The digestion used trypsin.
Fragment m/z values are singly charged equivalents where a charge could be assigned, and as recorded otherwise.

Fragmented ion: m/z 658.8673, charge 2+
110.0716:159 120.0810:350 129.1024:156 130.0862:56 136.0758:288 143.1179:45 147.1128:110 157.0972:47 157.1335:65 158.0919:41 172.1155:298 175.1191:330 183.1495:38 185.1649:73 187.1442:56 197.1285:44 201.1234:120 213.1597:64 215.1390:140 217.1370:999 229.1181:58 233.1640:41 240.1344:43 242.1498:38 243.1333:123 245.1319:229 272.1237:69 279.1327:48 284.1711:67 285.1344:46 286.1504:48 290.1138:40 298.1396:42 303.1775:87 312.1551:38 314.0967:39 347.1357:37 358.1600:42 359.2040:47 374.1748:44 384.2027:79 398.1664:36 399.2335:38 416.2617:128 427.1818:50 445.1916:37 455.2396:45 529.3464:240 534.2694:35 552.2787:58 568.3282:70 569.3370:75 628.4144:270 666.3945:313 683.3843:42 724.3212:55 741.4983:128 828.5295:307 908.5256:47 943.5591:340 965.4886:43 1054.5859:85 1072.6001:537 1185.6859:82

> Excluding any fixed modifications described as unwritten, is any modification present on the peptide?
No, none to report.

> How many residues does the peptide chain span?
Residues: 11.

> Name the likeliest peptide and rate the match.
MLEDSLVLLQR 99%

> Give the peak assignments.
158.0919 y1-NH3, 175.1191 y1, 185.1649 int. LV-CO, 201.1234 int. SL, 213.1597 int. LV, 215.1390 int. LE-CO, 217.1370 a2, 242.1498 int. LQ, 243.1333 int. LE, 245.1319 b2, 286.1504 y2-NH3, 303.1775 y2, 358.1600 int. LED, 374.1748 b3, 399.2335 y3-NH3, 416.2617 y3, 445.1916 int. LEDS, 529.3464 y4, 628.4144 y5, 741.4983 y6, 828.5295 y7, 943.5591 y8, 1054.5859 y9-H2O, 1072.6001 y9, 1185.6859 y10

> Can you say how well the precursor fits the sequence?
By calculation the m/z is 658.8658, which means an error of +2.3 ppm.

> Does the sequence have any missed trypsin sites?
None present.